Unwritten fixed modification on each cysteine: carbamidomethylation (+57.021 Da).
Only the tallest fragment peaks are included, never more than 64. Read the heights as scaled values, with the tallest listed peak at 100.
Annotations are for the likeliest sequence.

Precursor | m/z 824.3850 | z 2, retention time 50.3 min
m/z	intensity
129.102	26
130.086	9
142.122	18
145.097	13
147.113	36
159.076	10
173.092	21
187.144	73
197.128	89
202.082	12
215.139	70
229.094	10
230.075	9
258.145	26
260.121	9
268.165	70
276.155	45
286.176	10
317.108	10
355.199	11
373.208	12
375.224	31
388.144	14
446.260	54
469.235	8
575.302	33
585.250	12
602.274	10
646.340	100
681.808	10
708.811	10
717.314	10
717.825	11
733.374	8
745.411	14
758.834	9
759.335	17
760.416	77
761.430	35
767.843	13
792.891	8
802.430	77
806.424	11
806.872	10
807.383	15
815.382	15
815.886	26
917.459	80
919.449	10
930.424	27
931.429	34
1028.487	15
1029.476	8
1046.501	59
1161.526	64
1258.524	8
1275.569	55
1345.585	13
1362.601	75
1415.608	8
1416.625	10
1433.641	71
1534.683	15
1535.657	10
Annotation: 147.113 -> y1+ +K, 276.155 -> y2+ +E, 375.224 -> y3+ +V, 446.260 -> y4+ +A, 575.302 -> y5+ +E, 646.340 -> y6+ +A, 745.411 -> y7+ +V, 802.430 -> y8+ +G, 917.459 -> y9+ +D, 1046.501 -> y10+ +E, 1161.526 -> y11+ +D, 1275.569 -> y12+ +N, 1362.601 -> y13+ +S, 681.808 -> y13++, 1433.641 -> y14+ +A, 1534.683 -> y15+ +T, 767.843 -> y15++, 215.139 -> b2+ +IT, 286.176 -> b3+ +A, 373.208 -> b4+ +S, 602.274 -> b6+ +ND, 129.102 -> y1-H2O+, 130.086 -> y1-NH3+, 258.145 -> y2-H2O+, 1028.487 -> y10-H2O+, 1029.476 -> y10-NH3+, 1345.585 -> y13-NH3+, 708.811 -> y14-NH3++, 758.834 -> y15-H2O++, 759.335 -> y15-NH3++, 197.128 -> b2-H2O+, 268.165 -> b3-H2O+, 355.199 -> b4-H2O+, 469.235 -> b5-H2O+, 585.250 -> b6-NH3+, 187.144 -> a2+, 815.382 -> precursor-H2O++, 145.097 -> internal-TA-CO, 159.076 -> internal-AS, 173.092 -> internal-TA, 202.082 -> internal-SN, 230.075 -> internal-ND, 260.121 -> internal-TAS, 317.108 -> internal-SND, 388.144 -> internal-ASND, 815.886 -> precursor-H2O++ isotope
ID: ITASNDEDGVAEAVEK
Chance of being right: 0.99
Also possible: none close
Formula: C67H110N18O30; Theoretical neutral mass: 1646.7635 Da; Share of listed intensity explained: 82%; Backbone bonds with an ion: 15 of 15; Observed mass: 1646.755 Da; Order not shown by the fragments: none

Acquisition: Pellets and lyophilized supernatants were lysed in SDS/TEAB, reduced with DTT, alkylated with IAA and trypsin-digested on S-Trap columns. 1D nanoLC-MS/MS ran on a 75 cm C18 column with a 140 min gradient on an Orbitrap Exploris 480, top-15 DDA. Proteins were subjected to digestion with trypsin. For these measurements the instrument was Orbitrap Exploris 480 and fragmentation was done by HCD.